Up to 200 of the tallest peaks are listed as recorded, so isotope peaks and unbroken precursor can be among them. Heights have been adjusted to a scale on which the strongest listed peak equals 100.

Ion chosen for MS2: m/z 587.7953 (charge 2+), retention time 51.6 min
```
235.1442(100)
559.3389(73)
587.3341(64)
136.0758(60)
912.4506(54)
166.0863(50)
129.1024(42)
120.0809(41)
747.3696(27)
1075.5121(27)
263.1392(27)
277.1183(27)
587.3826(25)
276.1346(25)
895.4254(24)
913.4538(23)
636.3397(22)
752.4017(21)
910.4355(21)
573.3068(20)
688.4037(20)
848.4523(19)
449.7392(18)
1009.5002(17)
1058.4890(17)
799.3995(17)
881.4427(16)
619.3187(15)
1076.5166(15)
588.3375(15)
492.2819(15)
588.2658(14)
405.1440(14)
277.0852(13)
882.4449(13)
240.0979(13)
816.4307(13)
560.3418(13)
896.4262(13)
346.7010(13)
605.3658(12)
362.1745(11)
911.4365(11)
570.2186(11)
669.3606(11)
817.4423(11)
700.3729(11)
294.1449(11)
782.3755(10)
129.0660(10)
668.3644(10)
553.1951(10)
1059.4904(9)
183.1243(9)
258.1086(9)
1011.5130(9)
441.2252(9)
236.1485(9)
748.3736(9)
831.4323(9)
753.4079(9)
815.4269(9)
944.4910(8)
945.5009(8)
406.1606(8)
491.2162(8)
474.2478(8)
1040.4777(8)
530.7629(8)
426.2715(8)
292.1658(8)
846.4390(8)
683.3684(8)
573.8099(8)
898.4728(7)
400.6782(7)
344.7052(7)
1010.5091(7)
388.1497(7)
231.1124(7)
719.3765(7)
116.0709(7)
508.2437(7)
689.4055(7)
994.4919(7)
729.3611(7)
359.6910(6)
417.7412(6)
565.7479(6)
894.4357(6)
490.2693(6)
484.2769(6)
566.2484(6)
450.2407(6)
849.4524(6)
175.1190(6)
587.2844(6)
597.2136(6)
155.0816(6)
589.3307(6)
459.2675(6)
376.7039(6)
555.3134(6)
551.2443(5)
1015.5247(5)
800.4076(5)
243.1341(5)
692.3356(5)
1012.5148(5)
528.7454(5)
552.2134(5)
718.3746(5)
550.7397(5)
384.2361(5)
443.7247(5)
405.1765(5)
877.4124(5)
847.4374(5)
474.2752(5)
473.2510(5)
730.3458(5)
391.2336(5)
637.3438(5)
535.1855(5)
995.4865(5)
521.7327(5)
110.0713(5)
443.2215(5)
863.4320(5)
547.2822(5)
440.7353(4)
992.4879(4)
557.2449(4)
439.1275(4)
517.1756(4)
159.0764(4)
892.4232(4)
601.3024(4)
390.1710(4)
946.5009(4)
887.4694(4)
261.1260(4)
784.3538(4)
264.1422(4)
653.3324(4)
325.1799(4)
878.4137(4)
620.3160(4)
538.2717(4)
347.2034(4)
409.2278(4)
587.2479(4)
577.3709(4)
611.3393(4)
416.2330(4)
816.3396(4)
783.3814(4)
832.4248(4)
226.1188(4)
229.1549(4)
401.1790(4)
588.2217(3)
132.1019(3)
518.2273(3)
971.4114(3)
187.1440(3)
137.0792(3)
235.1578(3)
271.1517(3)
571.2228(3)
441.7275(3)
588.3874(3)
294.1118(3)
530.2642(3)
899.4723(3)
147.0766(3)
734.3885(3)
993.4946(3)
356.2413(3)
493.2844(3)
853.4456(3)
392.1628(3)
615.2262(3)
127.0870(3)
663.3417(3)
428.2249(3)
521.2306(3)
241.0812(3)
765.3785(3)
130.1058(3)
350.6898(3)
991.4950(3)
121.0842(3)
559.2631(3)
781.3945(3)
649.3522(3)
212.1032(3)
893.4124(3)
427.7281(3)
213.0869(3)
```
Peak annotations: 166.0863 -> y1, 294.1449 -> y2, 570.2186 -> y4, 784.3538 -> y6, 912.4506 -> y7, 1075.5121 -> y8, 263.1392 -> b2, 391.2336 -> b3, 492.2819 -> b4, 605.3658 -> b5, 752.4017 -> b6, 376.7039 -> b6²⁺, 881.4427 -> b7, 441.2252 -> b7²⁺, 1009.5002 -> b8, 276.1346 -> y2-H2O, 277.1183 -> y2-NH3, 405.1765 -> y3-H2O, 406.1606 -> y3-NH3, 552.2134 -> y4-H2O, 553.1951 -> y4-NH3, 848.4523 -> y7-CH4SO, 894.4357 -> y7-H2O, 895.4254 -> y7-NH3, 1011.5130 -> y8-CH4SO, 1058.4890 -> y8-NH3, 474.2752 -> b4-H2O, 688.4037 -> b6-CH4SO, 734.3885 -> b6-H2O, 817.4423 -> b7-CH4SO, 863.4320 -> b7-H2O, 945.5009 -> b8-CH4SO, 991.4950 -> b8-H2O, 235.1442 -> a2, 577.3709 -> a5, 853.4456 -> a7, 240.0979 -> internal EQ-H2O, 258.1086 -> internal EQ, 261.1260 -> internal IM[Oxidation], 277.0852 -> internal M[Oxidation]E, 292.1658 -> internal YK, 362.1745 -> internal TIM[Oxidation], 390.1710 -> internal IM[Oxidation]E, 405.1440 -> internal M[Oxidation]EQ, 490.2693 -> internal KTIM[Oxidation], 491.2162 -> internal TIM[Oxidation]E, 518.2273 -> internal IM[Oxidation]EQ, 120.0809 -> imm(F), 136.0758 -> imm(Y), 121.0842 -> imm(F) isotope, 137.0792 -> imm(Y) isotope, 236.1485 -> a2 isotope, 264.1422 -> b2 isotope, 441.7275 -> b7²⁺ isotope, 493.2844 -> b4 isotope, 571.2228 -> y4 isotope, 689.4055 -> b6-CH4SO isotope, 753.4079 -> b6 isotope, 849.4524 -> y7-CH4SO isotope, 882.4449 -> b7 isotope, 896.4262 -> y7-NH3 isotope, 913.4538 -> y7 isotope, 946.5009 -> b8-CH4SO isotope, 1010.5091 -> b8 isotope, 1012.5148 -> y8-CH4SO isotope, 1059.4904 -> y8-NH3 isotope, 1076.5166 -> y8 isotope
Best hit: VYKTIM[Oxidation]EQF
Match confidence: 99%
Calculated mass: 1173.5740 Da
Error: +1.7 ppm
Explained intensity: 48%
Bonds covered: 8 of 8
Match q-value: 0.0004
Source protein: BAR/IMD domain-containing adapter protein 2 (BAIAP2, Q9UQB8)
Position in protein: 16-24
Species: Homo sapiens
Stretches of unproven order: none

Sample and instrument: The sample derives from Homo sapiens. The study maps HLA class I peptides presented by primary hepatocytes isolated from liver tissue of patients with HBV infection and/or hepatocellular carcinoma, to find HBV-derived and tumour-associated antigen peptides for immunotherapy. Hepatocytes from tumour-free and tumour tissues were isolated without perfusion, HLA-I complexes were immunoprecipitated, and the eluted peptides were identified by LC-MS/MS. Conditions of this sample: extract: HLA-I bound peptides (immunoprecipitation). No enzymatic digestion preceded the measurement of these peptides. Setup: Orbitrap Fusion Lumos, HCD.